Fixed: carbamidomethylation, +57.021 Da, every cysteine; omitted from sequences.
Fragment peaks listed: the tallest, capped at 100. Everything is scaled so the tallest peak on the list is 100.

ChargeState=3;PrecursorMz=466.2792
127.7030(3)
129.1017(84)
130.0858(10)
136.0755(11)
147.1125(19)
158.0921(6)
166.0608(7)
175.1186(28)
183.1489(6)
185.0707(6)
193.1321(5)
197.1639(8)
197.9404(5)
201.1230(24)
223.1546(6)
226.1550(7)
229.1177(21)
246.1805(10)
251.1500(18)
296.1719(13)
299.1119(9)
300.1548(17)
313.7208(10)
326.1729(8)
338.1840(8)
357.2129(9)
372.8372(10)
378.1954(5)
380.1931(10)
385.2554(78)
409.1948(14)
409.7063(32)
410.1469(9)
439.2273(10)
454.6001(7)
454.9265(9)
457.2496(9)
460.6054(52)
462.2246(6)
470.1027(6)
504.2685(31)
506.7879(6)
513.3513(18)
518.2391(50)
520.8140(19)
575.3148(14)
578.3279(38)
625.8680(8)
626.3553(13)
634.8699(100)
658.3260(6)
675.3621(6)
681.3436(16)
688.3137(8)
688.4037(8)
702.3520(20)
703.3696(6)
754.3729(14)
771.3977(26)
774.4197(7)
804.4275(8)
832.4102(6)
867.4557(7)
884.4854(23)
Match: KLDREEIKPIR, near certain, 99%
Formula: C61H109N19O18
Theoretical neutral mass: 1395.8198 Da
Precursor mass error: -2.9 ppm
Intensity explained: 48%
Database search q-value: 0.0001
From protein: Carnitine O-palmitoyltransferase 1, liver isoform (CPT1A, P50416)
Taxon: Homo sapiens
Fragment ions:
  158.0921 y(1)-NH3
  175.1186 y(1)
  193.1321 y(3)²⁺
  201.1230 internal LD-CO
  226.1550 internal KP
  229.1177 internal LD
  313.7208 y(5)²⁺
  357.2129 b(3)
  385.2554 y(3)
  460.6054 prec-NH3³⁺
  506.7879 b(8)²⁺
  513.3513 y(4)
  520.8140 y(8)²⁺
  578.3279 y(9)²⁺
  625.8680 y(10)-H2O²⁺
  626.3553 y(10)-NH3²⁺
  634.8699 y(10)²⁺
  754.3729 b(6)-NH3
  771.3977 b(6)
  867.4557 b(7)-NH3
  884.4854 b(7)

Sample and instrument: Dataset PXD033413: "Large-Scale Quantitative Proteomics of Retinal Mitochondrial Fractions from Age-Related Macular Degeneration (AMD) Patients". Sampled organism(s): Homo sapiens. Digestion was done with trypsin. What were the spectra measured on? Orbitrap Fusion Lumos.